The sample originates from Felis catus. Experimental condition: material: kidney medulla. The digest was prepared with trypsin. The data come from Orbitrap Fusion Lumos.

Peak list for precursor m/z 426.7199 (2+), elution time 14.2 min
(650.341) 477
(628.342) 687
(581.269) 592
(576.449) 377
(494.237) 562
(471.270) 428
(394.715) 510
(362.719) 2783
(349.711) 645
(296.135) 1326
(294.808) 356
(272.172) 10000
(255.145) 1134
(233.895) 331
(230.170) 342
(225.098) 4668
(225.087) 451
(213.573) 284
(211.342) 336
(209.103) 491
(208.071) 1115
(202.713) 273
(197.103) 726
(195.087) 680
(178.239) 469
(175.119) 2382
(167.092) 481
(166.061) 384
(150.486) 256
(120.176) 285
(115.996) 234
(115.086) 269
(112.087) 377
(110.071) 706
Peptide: SHAGLDPR
Chance of being right: 0.95
Chemical formula: C35H57N13O12
Theoretical neutral mass: 851.4250 Da
Precursor error: +0.3 ppm
Share of listed intensity explained: 65%
From protein: Fatty acid synthase (FASN, A0ABI7YDG3)
Residues: 2564-2571
Residues whose order the peaks leave open: S1-H2, G4-D6
Fragment ions: 175.12 (y1), 272.17 (y2), 628.34 (y6), 225.10 (b2), 296.14 (b3), 581.27 (b6), 255.15 (y2-NH3), 197.10 (a2), 209.10 (int. HA), 110.07 (H immonium), 112.09 (R-NH3 immonium)